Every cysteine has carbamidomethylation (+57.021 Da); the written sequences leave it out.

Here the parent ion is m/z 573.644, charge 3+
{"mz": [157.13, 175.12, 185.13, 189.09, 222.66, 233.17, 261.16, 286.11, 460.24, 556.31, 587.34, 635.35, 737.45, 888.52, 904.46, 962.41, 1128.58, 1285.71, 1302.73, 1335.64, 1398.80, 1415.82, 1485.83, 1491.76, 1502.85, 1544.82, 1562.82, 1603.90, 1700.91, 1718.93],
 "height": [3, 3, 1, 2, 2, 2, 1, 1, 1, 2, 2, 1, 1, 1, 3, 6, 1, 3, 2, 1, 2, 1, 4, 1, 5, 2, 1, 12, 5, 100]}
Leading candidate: DTSLYRPALEELRR
Confidence: confident
Also possible: -
Modified residues: none | Monoisotopic mass: 1717.9111 Da | Share of listed intensity explained: 83% | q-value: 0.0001 | Source protein: 26S proteasome non-ATPase regulatory subunit 2 (PSMD2, Q13200) | Location: 67-80 | Protein's organism: Homo sapiens | Order taken from the database: Y5-A8, L9-E11, L12-R13
Annotation: 1718.93 = precursor+, 1603.90 = y13+, 1502.85 = y12+, 1485.83 = y12-NH3+, 175.12 = y1+, 904.46 = b8+, 1285.71 = y10-NH3+, 222.66 = y3++, 189.09 = a2+, 1302.73 = y10+, 1398.80 = y11-NH3+, 1544.82 = b13+, 1415.82 = y11+, 1128.58 = b10-H2O+, 286.11 = b3-H2O+

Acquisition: Sample origin: Homo sapiens. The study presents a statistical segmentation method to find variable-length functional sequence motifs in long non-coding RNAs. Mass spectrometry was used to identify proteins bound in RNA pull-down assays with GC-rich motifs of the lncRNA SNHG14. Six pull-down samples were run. Digestion enzyme: trypsin. The spectra were recorded on Orbitrap Exploris 480. Note that fragments of known charge are reported as if singly charged.